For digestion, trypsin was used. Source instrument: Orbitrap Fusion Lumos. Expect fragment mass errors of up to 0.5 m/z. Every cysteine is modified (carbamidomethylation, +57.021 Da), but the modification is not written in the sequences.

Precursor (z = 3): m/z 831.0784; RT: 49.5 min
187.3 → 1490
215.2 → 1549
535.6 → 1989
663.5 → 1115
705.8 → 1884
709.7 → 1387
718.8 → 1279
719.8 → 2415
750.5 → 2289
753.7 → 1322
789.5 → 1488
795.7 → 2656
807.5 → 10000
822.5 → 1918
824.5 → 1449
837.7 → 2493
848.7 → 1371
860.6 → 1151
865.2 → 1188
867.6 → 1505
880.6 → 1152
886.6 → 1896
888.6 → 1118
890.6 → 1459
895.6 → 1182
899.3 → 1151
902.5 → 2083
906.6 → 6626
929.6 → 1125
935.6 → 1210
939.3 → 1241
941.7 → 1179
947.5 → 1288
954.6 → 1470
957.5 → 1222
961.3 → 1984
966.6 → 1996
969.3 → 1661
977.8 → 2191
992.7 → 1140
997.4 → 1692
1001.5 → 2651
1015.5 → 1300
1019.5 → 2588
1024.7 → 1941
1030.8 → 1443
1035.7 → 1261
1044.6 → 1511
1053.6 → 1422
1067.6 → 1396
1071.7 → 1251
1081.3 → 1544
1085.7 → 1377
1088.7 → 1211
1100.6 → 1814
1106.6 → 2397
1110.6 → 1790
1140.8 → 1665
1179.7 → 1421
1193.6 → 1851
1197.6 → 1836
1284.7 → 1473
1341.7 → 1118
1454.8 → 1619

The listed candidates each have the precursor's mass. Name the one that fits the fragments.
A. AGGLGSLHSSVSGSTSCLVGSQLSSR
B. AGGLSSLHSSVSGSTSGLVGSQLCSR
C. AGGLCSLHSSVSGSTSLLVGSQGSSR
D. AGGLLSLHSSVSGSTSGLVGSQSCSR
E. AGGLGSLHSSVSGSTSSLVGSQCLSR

Option E, AGGLGSLHSSVSGSTSSLVGSQCLSR. Match counts for b and y ions: 11 for A, 9 for B, 5 for C, 4 for D and 15 for E.

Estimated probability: 0.99
Matched peaks:
663.5: y5
719.8: y14++
750.5: y6
807.5: y7
867.6: b10
906.6: y8
966.6: b11
1019.5: y9
1053.6: b12
1106.6: y10
1110.6: b13
1193.6: y11
1197.6: b14
1454.8: b17-H2O